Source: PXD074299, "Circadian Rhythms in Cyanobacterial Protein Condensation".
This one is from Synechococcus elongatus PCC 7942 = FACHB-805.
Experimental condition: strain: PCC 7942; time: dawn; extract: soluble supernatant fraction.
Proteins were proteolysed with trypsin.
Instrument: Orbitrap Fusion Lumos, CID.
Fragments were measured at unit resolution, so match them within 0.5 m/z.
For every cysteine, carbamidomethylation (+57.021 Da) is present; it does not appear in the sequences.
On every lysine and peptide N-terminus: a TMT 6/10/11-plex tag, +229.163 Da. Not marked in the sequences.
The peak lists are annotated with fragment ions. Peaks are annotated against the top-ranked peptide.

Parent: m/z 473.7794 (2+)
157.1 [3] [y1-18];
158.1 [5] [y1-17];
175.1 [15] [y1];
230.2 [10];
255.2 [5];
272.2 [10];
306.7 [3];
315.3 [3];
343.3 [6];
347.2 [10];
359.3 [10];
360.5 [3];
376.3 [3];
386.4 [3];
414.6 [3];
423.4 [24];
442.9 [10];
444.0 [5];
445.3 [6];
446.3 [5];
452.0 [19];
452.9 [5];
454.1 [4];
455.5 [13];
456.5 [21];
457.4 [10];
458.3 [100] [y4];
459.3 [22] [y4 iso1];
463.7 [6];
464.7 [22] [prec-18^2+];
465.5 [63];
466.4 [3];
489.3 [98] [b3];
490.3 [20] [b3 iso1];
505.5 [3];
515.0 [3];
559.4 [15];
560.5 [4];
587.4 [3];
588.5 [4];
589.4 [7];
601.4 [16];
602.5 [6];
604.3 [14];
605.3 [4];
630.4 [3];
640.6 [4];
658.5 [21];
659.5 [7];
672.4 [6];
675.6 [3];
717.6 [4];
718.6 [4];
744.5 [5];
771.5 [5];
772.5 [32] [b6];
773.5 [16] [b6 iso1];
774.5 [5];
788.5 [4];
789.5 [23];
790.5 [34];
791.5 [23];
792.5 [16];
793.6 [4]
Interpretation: DSGAIVR
Estimated confidence: likely, 65%
Lower-ranked matches: none found